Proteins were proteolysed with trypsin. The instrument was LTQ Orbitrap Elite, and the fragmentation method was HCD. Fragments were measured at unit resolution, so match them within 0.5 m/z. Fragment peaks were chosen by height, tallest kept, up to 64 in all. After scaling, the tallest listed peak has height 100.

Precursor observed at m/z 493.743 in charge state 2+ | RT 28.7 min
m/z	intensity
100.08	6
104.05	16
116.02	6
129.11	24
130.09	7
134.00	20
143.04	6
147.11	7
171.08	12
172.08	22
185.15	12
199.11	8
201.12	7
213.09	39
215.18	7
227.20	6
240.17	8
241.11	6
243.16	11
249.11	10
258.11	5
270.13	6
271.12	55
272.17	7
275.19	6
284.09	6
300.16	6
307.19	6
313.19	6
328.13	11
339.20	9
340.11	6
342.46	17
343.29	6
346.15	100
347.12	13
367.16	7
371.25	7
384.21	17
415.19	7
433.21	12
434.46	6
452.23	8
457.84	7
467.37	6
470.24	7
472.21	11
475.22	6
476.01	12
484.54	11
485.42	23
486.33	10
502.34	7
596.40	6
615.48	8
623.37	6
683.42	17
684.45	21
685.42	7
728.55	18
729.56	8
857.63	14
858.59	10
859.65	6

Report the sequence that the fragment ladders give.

The 2+ precursor ion, m/z 493.743, has neutral mass 985.471 Da.

The y series goes from the C-terminus, and its starting value is water plus a proton (19.018):
y1 134.00: +114.98 = D
y2 249.11: +115.11 = D
y3 346.15: +97.04 = P
y4 433.21: +87.06 = S
Delta (MH+ - last y): 553.27 = an unassigned stretch

From a start of one proton (1.007), the b ions read from the N-terminal end:
b2 172.08: +171.07 = tentatively G + N, order unknown
b3 271.12: +99.04 = V
b4 384.21: +113.09 = L/I

b 384.21 plus y 433.21 differs from the neutral mass plus two protons by 170.07 = tentatively A + V, or G + L/I, order unknown

Combined: [171.07 Da]VL[170.07 Da]SPDD. These steps give only the mass of each gap. Each L may be isoleucine.

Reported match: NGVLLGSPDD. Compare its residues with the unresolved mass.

171.07: NG, 171.064 by calculation
170.07: LG, 170.106 by calculation
Peptide mass: 985.472 Da (calculated).

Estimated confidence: 0.99
Labelled peaks: 134.00 -> y1 | 249.11 -> y2 | 346.15 -> y3 | 433.21 -> y4 | 172.08 -> b2 | 271.12 -> b3 | 384.21 -> b4 | 116.02 -> y1-18 | 328.13 -> y3-18 | 415.19 -> y4-18 | 472.21 -> y5-18 | 367.16 -> b4-17 | 623.37 -> b7-18 | 243.16 -> a3